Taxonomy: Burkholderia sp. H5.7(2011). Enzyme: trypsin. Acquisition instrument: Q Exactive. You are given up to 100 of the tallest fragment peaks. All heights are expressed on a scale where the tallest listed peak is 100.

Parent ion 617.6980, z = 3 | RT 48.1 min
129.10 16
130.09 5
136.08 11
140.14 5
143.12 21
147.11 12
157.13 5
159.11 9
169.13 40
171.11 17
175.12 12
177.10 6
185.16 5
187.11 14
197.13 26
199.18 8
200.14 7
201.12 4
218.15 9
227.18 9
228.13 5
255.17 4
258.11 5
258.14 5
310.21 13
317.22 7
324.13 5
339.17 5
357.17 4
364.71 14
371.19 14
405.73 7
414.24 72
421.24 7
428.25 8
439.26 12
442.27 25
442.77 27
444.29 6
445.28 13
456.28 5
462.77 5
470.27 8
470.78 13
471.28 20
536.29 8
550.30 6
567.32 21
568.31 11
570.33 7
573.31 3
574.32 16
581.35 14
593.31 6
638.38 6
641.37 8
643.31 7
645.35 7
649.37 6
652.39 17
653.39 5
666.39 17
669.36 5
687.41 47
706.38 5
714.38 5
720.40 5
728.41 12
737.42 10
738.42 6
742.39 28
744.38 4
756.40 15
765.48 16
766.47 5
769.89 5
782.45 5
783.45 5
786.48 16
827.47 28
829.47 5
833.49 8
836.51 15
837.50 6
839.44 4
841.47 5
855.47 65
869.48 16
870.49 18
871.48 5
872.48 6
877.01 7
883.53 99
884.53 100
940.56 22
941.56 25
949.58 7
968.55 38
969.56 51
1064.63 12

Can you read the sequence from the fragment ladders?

The precursor, m/z 617.6980 with charge state 3+, has neutral mass 1850.072 Da.

y ladder (C-terminus first), start = water + proton (19.018):
y1 147.11: +128.09 = K
y2 218.15: +71.04 = A
y3 317.22: +99.07 = V
y4 445.28: +128.06 = Q
y5 574.32: +129.04 = E
y6 687.41: +113.09 = L/I
y7 786.48: +99.07 = V
y8 883.53: +97.05 = P
From: last y ion; to: whole peptide (MH+); difference: 967.55 = a gap, left open

The b series is read from the N-terminus and starts from a proton (1.007):
b2 187.11: +186.10 = possibly S + V
b4 414.24: +227.13 = possibly A + R, or L/I + N, or Q + V
b5 570.33: +156.09 = R
b6 742.39: +172.06 = D(+57.02)
b7 855.47: +113.08 = L/I
b8 968.55: +113.08 = L/I

Together the steps give [186.10 Da][227.13 Da]RD[+57.0215]LLPVLEQVAK, with each open stretch written as its mass. Read L as L or I.

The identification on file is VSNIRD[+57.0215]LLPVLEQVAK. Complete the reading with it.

- VS: calculated 186.100, observed 186.10
- NI: calculated 227.127, observed 227.13
The peptide's calculated mass is 1850.063 Da.

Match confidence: highly likely, 85%
Peak annotations:
129.10	y1-H2O+
130.09	y1-NH3+
147.11	y1+
159.11	y3++
187.11	b2+
200.14	y2-H2O+
201.12	y2-NH3+
218.15	y2+
310.21	internal LPV
317.22	y3+
339.17	internal EQV-H2O
357.17	internal EQV
371.19	internal LEQ
414.24	b4+
428.25	y4-NH3+
439.26	internal PVLE
442.27	y8++
442.77	y8++ iso1
445.28	y4+
470.27	internal VLEQ
567.32	internal PVLEQ
570.33	b5+
574.32	y5+
641.37	y11++
666.39	internal PVLEQV
687.41	y6+
742.39	b6+
786.48	y7+
827.47	a7+
855.47	b7+
883.53	y8+
884.53	y8+ iso1
940.56	a8+
941.56	a8+ iso1
968.55	b8+